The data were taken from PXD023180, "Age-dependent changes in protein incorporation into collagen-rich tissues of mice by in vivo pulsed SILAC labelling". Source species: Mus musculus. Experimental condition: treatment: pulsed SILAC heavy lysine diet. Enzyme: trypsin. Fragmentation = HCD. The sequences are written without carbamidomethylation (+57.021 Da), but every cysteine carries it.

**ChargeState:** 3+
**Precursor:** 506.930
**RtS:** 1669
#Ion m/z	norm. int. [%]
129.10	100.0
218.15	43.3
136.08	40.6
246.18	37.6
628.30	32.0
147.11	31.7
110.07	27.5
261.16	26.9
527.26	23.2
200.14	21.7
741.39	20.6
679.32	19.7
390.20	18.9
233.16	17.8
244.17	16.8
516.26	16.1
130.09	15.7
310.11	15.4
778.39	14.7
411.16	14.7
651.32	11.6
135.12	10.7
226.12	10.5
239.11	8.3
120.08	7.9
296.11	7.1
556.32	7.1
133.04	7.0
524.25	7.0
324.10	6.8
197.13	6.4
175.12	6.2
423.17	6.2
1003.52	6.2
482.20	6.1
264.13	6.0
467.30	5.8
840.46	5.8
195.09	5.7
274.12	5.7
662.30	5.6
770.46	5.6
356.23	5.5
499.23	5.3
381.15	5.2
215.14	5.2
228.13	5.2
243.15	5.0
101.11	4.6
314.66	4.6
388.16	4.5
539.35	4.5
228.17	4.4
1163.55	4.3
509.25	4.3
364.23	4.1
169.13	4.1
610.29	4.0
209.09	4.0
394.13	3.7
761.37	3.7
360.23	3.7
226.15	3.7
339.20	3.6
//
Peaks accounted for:
147.11 → y1+
218.15 → y2+
390.20 → y4+
527.26 → y5+
264.13 → y5++
628.30 → y6+
314.66 → y6++
741.39 → y7+
840.46 → y8+
1003.52 → y9+
1163.55 → y10+
243.15 → b2+
356.23 → b3+
516.26 → b4+
679.32 → b5+
778.39 → b6+
651.32 → b11++
129.10 → y1-H2O+
130.09 → y1-NH3+
200.14 → y2-H2O+
509.25 → y5-H2O+
610.29 → y6-H2O+
226.12 → b2-NH3+
339.20 → b3-NH3+
499.23 → b4-NH3+
662.30 → b5-NH3+
761.37 → b6-NH3+
101.11 → a1+
195.09 → HG internal
197.13 → IT-H2O internal
215.14 → IT internal
228.13 → NI internal
239.11 → TH internal
274.12 → IC internal
296.11 → CY-CO internal
310.11 → HGD internal
324.10 → CY internal
381.15 → HGDA internal
388.16 → NIC internal
411.16 → THGD internal
423.17 → CYV internal
110.07 → immonium H
133.04 → immonium C(cam)
136.08 → immonium Y
Proposed sequence: KNICYVITHGDAK, confident, 99%
Chemical formula: C66H107N19O20S
Theoretical neutral mass: 1517.7660 Da
Matched intensity: 77%
Cleavages seen: 10 of 12